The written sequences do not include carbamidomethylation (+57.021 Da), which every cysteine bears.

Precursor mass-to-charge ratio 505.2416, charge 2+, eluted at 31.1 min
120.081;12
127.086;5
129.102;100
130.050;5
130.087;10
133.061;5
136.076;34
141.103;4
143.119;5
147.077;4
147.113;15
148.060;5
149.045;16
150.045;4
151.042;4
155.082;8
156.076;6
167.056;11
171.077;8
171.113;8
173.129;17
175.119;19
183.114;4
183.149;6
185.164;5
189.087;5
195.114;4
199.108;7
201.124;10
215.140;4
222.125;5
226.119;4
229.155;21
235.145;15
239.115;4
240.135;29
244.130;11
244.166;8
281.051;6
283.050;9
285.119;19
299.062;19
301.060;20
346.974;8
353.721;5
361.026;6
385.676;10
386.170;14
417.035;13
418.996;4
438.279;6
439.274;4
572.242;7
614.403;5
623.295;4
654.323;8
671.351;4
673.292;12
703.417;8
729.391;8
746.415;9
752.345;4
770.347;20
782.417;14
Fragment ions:
* 240.135 = b(2)+
* 770.347 = y(6)+
* 285.119 = y(2)+
* 386.170 = y(3)+
* 673.292 = y(5)+
* 385.676 = y(6)++
* 572.242 = y(4)+
* 222.125 = b(2)-H2O+
* 148.060 = y(1)+
* 130.050 = y(1)-H2O+
* 752.345 = y(6)-H2O+
Leading candidate: [Gln->pyro-Glu]-QKPTWTHE - 99%
Monoisotopic mass: 1008.4665 Da; Precursor mass error: +2.1 ppm; Share of listed intensity explained: 19%; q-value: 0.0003; Neutral mass: 1008.469 Da; Residues whose order the peaks leave open: Q1-K2

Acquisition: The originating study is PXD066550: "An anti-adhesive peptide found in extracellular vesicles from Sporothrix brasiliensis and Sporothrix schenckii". The biological source of the sample is Sporothrix sp. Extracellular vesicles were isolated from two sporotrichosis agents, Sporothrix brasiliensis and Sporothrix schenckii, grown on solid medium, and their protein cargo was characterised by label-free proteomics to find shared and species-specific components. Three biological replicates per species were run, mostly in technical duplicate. The proteins had been digested by trypsin. Fragmentation was carried out by HCD, with Orbitrap Exploris 480 as the instrument.